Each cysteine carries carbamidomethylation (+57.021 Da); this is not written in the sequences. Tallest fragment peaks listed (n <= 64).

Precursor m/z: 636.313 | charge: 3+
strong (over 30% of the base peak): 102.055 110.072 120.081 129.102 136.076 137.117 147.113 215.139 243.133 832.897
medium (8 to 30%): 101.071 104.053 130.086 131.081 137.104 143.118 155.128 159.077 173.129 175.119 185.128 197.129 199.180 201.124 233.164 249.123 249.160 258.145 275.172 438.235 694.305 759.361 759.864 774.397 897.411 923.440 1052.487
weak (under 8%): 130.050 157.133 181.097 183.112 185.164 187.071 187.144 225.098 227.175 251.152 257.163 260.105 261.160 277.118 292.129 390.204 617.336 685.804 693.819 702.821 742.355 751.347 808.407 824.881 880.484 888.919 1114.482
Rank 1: IEFLQSHEN[+0.9840]QEIYQK
Probability: 80%
Other contenders: IEFLQSHENQ[+0.9840]EIYQK, 15%
The doubt is over which residue is modified.
Precursor neutral mass: 1905.917 Da
Fragment annotation, assuming the first: 147.113 y1 +K | 275.172 y2 +Q | 438.235 y3 +Y | 808.407 y6 +QEI | 923.440 y7 +N[+0.9840] | 1052.487 y8 +E | 702.821 y11(2+) +QSH | 759.361 y12(2+) +L | 832.897 y13(2+) +F | 897.411 y14(2+) +E | 243.133 b2 +IE | 390.204 b3 +F | 129.102 y1-18 | 130.086 y1-17 | 258.145 y2-17 | 693.819 y11-18(2+) | 694.305 y11-17(2+) | 888.919 y14-17(2+) | 215.139 a2 | 225.098 internal SH | 233.164 internal FL-28 | 249.123 internal EF-28 | 261.160 internal FL | 277.118 internal EF | 292.129 internal YQ | 101.071 imm. Q | 102.055 imm. E | 110.072 imm. H | 120.081 imm. F | 136.076 imm. Y | 759.864 y12(2+) isotope

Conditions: Organism(s): Homo sapiens. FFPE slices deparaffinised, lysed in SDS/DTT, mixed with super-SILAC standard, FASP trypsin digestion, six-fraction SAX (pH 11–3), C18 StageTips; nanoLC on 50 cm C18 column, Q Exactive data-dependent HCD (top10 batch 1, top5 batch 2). Sample conditions: material: formalin-fixed paraffin-embedded tumor tissue; clinical group: diffuse large B-cell lymphoma; mixed: patient tumor and super-SILAC cell line standard; extract: tryptic peptides, strong anion exchange fractionation. The protease used was trypsin. The technique used to fragment the peptides was HCD.